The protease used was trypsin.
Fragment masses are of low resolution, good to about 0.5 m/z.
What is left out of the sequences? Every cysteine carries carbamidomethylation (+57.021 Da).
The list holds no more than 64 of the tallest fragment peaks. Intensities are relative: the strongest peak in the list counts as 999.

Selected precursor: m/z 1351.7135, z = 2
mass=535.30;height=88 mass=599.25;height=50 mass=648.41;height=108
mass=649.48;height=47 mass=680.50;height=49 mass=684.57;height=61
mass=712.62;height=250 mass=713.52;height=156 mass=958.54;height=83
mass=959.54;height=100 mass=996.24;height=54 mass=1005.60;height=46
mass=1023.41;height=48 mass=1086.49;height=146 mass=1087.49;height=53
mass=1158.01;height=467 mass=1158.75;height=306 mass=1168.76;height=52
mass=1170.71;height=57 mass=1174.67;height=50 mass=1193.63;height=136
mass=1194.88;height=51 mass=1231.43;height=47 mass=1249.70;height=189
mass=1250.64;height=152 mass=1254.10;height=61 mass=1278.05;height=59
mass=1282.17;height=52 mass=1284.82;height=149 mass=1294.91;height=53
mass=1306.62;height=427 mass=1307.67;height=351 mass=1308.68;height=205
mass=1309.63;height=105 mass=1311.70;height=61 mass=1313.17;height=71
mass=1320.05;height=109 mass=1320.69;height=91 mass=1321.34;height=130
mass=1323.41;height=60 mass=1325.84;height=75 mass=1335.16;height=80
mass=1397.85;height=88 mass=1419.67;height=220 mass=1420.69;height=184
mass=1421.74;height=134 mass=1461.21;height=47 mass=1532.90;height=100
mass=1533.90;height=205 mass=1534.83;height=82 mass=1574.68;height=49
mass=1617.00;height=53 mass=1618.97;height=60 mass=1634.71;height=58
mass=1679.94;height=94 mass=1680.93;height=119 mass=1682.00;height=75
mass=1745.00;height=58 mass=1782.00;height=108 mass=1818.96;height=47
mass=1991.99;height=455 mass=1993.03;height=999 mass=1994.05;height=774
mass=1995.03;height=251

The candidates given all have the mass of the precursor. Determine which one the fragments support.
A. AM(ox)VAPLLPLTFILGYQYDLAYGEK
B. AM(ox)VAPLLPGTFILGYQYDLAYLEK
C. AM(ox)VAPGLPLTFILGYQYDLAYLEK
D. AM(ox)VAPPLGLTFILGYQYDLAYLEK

The answer is A, AM(ox)VAPLLPLTFILGYQYDLAYGEK. Ion types: b and y; matched: 17 for A, 6 for B, 3 for C and 3 for D.

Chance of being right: 99%
Fragment assignments: 680.50 [y6], 958.54 [y8], 1086.49 [y9], 1249.70 [y10], 1306.62 [y11], 1419.67 [y12], 1532.90 [y13], 1679.94 [y14], 996.24 [y17^2+], 1158.01 [y20^2+], 1193.63 [y21^2+], 599.25 [b6], 712.62 [b7], 1170.71 [b11], 1617.00 [b15], 1745.00 [b16], 1005.60 [b10-H2O], 684.57 [a7], 1087.49 [y9 isotope], 1250.64 [y10 isotope], 1307.67 [y11 isotope], 1420.69 [y12 isotope], 1680.93 [y14 isotope]